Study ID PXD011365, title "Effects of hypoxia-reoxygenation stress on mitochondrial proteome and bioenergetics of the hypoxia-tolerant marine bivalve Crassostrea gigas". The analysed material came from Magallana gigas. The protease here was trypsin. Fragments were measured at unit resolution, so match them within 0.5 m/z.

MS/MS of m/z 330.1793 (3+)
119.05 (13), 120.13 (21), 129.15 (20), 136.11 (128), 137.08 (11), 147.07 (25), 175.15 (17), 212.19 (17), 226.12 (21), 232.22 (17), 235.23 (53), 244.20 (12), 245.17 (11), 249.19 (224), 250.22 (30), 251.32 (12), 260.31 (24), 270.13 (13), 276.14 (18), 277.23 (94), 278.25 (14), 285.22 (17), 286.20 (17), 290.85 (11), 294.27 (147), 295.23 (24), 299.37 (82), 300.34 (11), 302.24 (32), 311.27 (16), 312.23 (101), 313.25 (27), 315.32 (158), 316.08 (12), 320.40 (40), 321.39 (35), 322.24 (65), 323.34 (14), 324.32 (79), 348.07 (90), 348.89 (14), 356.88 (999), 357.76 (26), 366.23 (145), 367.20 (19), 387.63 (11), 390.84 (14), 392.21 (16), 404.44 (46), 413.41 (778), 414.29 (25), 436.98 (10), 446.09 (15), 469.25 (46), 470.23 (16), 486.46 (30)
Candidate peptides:
  YLDKFFR: 99%
Modifications: none
Chemical formula: C49H69N11O11
Calculated monoisotopic mass: 987.5178 Da
Error: -1.7 ppm
Matched intensity: 64%
Cleavages seen: 5 of 6
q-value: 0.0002
Order taken from the database: F6-R7
Matched peaks:
y2: 322.24
y3: 469.25
y4++: 299.37
y5++: 356.88
y6++: 413.41
b2: 277.23
a2: 249.19
y5-H2O++ or y5-NH3++: 348.07
immonium F: 120.13
immonium Y: 136.11
y3 13C: 470.23